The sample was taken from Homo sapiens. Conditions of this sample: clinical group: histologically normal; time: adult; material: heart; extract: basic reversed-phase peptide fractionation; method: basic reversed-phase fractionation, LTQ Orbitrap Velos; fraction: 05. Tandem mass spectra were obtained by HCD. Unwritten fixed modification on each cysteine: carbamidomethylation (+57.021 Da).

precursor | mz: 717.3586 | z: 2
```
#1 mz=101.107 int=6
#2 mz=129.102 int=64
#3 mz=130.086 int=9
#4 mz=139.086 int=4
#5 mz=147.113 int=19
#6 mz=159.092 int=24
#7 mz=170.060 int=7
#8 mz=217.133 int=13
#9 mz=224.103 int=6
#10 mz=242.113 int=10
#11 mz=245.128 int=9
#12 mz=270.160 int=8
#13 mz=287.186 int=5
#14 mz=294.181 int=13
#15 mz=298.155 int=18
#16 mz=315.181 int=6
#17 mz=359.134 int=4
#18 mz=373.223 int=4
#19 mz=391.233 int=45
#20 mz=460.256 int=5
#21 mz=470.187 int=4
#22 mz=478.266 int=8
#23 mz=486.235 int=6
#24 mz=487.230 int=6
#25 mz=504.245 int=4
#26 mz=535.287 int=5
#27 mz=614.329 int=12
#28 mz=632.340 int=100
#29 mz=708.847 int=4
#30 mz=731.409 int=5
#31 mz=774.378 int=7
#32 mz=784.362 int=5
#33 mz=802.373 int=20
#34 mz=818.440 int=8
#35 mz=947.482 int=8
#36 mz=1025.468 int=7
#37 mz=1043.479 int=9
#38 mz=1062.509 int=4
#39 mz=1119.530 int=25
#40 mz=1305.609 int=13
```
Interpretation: KWGDESVPGSPFK
Probability: 99%
Close rivals: none found
Mods: none
Formula: C66H96N16O20
Calculated mass: 1432.6987 Da
Precursor mass error: +2.8 ppm
Intensity explained: 95%
From protein: Filamin-C (FLNC, Q14315)
Protein positions: 2709-2721
Organism: Homo sapiens
Neutral mass: 1432.703 Da
Order not shown by the fragments: none
What each peak is:
- y6+, 632.340
- y1-H2O+, 129.102
- y3+, 391.233
- y11+, 1119.530
- Imm-W, 159.092
- b7+, 802.373
- y1+, 147.113
- b2-NH3+, 298.155
- internal-PF-CO, 217.133
- y12+, 1305.609
- y2+, 294.181
- y6-H2O+, 614.329
- internal-PGS, 242.113
- internal-PF, 245.128
- b10+, 1043.479
- y1-NH3+, 130.086
- y4+, 478.266
- y8+, 818.440
- y9+, 947.482
- a7+, 774.378
- b10-H2O+, 1025.468
- a1+, 101.107
- internal-PGS-H2O, 224.103
- b4+, 487.230
- b2+, 315.181
- internal-PGSPF, 486.235
- y7+, 731.409
- y5+, 535.287
- b7-H2O+, 784.362
- y4-H2O+, 460.256
- a2+, 287.186
- y10+, 1062.509
- precursor-NH3++, 708.847
- y3-H2O+, 373.223
- internal-WGD, 359.134